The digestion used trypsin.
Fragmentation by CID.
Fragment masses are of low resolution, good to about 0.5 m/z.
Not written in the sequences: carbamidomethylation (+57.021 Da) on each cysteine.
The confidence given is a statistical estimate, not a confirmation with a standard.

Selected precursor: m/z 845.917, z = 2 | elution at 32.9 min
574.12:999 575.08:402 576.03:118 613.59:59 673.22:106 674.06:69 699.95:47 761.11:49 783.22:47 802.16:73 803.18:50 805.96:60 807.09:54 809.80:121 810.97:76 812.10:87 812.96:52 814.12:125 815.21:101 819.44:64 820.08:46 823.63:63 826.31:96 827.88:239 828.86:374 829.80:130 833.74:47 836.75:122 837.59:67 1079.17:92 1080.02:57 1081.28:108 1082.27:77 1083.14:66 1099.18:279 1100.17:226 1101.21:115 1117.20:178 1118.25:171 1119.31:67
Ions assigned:
574.12,y(5)
575.08,y(5) 13C
673.22,y(6)
826.31,b(9)-18
836.75,precursor-18(2+)
1117.20,b(12)
Candidates:
1. GAILESEGSSSVPQSSR (tentative)